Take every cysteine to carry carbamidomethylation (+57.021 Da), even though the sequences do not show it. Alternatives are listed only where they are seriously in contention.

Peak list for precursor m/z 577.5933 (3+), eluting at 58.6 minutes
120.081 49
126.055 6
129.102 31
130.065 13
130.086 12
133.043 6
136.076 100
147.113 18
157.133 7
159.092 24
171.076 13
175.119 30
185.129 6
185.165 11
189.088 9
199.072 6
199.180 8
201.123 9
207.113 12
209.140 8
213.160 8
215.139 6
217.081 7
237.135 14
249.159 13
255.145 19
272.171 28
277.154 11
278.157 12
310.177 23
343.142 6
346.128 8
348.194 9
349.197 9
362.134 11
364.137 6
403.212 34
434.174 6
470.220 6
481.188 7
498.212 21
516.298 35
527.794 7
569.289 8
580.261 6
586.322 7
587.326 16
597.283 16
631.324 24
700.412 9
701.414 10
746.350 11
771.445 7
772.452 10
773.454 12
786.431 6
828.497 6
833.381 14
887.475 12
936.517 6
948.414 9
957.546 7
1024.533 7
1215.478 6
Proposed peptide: CTVHVWDSDDIMPR
Conf.: high
Modified residues: only the fixed ones
Elemental formula: C73H111N21O24S2
Error: +1.6 ppm
Explained intensity: 33%
Taxon: Dreissena polymorpha
Assigned peaks:
mz,ion
175.119,y1
272.171,y2
403.212,y3
516.298,y4
631.324,y5
746.350,y6
833.381,y7
948.414,y8
498.212,b4
597.283,b5
1215.478,b10
255.145,y2-NH3
343.142,b3-H2O
133.043,a1
470.220,a4
569.289,a5
159.092,Imm-W

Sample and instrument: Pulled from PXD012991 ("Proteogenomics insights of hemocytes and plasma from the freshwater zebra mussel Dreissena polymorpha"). Organism(s): Dreissena polymorpha. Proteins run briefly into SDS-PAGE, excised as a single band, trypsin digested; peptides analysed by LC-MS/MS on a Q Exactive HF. Digestion: trypsin.